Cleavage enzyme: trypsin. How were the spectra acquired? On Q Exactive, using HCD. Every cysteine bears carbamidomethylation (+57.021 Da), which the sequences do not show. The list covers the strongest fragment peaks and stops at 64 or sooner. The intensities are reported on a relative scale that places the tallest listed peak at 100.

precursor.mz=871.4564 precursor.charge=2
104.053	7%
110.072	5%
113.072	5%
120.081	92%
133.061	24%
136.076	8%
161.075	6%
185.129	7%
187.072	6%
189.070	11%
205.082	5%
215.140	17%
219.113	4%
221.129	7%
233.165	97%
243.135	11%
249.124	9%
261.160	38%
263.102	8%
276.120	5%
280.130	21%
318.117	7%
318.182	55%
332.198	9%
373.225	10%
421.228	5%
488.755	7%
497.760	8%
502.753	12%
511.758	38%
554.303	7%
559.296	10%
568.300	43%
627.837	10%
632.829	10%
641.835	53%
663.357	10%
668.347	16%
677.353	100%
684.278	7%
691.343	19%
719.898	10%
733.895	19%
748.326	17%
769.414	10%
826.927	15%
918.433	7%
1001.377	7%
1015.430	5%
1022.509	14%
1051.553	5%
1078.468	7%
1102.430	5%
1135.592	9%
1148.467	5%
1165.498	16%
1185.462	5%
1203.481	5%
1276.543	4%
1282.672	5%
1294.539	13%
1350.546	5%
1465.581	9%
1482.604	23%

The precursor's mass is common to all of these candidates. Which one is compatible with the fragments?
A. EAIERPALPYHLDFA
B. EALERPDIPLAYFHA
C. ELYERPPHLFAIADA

The peptide is ELYERPPHLFAIADA (C).

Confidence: high
Marked peaks: 110.07: imm H, 120.08: imm F, 136.08: imm Y, 185.13: internal AI, 187.07: y2-18, 205.08: y2, 215.14: a2, 219.11: internal FA, 233.17: internal LF-28, 243.14: b2, 261.16: internal LF, 276.12: y3, 332.20: internal LFA, 502.75: b8-18^2, 511.76: b8^2, 559.30: b9-18^2, 568.30: b9^2, 632.83: b10-18^2, 641.84: b10^2, 668.35: b11-18^2, 677.35: b11^2, 691.34: b5, 733.90: b12^2, 769.41: b13^2, 826.93: b14^2, 1022.51: b8, 1051.55: y10, 1135.59: b9, 1282.67: b10